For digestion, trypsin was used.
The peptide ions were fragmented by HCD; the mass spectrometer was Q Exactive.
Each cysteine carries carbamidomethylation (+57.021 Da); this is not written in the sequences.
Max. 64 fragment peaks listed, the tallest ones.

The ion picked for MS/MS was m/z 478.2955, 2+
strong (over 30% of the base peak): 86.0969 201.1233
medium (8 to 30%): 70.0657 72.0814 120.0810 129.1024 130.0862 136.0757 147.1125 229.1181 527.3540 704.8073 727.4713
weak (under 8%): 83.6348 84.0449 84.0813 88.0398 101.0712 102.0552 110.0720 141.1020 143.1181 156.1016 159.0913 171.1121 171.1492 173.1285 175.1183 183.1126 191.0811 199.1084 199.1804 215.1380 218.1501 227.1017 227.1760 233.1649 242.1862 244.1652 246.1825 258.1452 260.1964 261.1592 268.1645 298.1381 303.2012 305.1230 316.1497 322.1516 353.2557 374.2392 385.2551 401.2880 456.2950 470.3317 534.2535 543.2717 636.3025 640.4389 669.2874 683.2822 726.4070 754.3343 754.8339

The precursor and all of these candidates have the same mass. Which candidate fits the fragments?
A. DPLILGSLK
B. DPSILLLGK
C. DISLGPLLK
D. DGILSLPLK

Option C.

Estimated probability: 99%
Explained peaks: y1 147.1125; y2 260.1964; y4 470.3317; y5 527.3540; y6 640.4389; y7 727.4713; b2 229.1181; b3 316.1497; y1-H2O 129.1024; y1-NH3 130.0862; y2-H2O 242.1862; b3-H2O 298.1381; a1 88.0398; a2 201.1233; internal LG-CO 143.1181; internal LG 171.1121; internal LL-CO 199.1804; internal LL 227.1760; internal SLG 258.1452; internal LGP 268.1645; immonium P 70.0657; immonium K-NH3 84.0813; immonium L/I 86.0969